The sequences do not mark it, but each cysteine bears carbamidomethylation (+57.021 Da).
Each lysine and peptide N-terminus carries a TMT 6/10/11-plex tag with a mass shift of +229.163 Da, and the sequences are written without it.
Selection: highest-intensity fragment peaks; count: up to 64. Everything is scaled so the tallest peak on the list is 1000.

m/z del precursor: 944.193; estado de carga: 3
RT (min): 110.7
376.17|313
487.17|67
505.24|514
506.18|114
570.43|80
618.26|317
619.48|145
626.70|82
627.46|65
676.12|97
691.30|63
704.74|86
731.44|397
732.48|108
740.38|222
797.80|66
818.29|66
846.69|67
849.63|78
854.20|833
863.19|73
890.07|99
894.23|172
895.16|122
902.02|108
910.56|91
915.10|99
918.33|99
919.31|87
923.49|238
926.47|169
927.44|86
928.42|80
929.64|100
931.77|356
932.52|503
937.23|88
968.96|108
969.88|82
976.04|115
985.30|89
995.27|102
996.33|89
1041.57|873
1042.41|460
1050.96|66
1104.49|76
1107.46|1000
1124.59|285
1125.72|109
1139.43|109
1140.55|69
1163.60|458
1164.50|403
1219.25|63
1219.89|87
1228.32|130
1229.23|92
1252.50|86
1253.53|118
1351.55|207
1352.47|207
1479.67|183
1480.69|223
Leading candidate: INFDVTGYIVGANIETYLLEK
Est. probability: 0.99
Elemental formula: C126[13C]8H210N26[15N]2O38 | Bonds covered: 12 of 20 | Measured neutral mass: 2829.557 Da | Residues whose order the peaks leave open: I1-V5, T6-Y8, V10-G11, A12-N13
Labelled peaks:
- 376.17: y1
- 505.24: y2
- 618.26: y3
- 731.44: y4
- 894.23: y5
- 995.27: y6
- 1124.59: y7
- 846.69: y13^2
- 818.29: b5
- 1139.43: b8
- 1252.50: b9
- 704.74: b11^2
- 797.80: b13^2
- 854.20: b14^2
- 918.33: b15^2
- 968.96: b16^2
- 1050.96: b17^2
- 1107.46: b18^2
- 1163.60: b19^2
- 1228.32: b20^2
- 487.17: y2-18
- 1041.57: b17-18^2
- 1219.25: b20-18^2
- 691.30: a4
- 676.12: b10^2 or y9^2
- 740.38: y11^2 or b12^2
- 1351.55: y9 or b10
- 1479.67: y11 or b12
- 506.18: y2+i
- 732.48: y4+i
- 895.16: y5+i
- 1125.72: y7+i
- 1140.55: b8+i

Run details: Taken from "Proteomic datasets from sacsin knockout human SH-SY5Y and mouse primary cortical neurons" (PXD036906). The biological source of the sample is Mus musculus. Proteins were subjected to digestion with trypsin. The data were collected using CID fragmentation. Fragments were measured at unit resolution, so match them within 0.5 m/z.